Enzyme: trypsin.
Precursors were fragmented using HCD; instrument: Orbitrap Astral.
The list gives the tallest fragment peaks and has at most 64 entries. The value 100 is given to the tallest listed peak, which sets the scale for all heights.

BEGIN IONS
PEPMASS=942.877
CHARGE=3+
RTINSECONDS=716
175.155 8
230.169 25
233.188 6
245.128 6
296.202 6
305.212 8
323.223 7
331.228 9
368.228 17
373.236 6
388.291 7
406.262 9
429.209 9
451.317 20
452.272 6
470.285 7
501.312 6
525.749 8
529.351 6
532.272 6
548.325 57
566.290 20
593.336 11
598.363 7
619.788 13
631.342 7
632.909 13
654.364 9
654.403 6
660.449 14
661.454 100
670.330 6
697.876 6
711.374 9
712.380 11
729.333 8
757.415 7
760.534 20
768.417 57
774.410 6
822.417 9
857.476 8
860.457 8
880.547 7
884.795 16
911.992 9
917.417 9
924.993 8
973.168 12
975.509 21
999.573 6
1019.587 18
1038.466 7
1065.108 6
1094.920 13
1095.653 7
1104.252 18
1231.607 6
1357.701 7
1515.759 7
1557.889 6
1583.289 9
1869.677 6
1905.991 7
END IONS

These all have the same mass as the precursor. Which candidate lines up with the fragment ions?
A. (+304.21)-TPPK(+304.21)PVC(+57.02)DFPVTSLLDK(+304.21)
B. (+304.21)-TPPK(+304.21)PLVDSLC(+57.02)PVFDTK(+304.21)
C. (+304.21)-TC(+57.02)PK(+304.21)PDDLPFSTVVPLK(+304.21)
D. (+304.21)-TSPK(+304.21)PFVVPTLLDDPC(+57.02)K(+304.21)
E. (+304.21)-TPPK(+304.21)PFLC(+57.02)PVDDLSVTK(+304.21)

C fits best.

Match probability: 99%
Fragment assignments:
mz,ion
245.128,int. PF
305.212,tag ion
331.228,y3^2+
406.262,b1
451.317,y1
532.272,int. PFSTV
548.325,b4^2+
566.290,b2
631.342,int. PFSTVV
654.364,b6^2+
661.454,y3
760.534,y4
768.417,b8^2+
857.476,y13-H2O^2+
924.993,b11-H2O^2+
975.509,b12-H2O^2+
1095.653,b4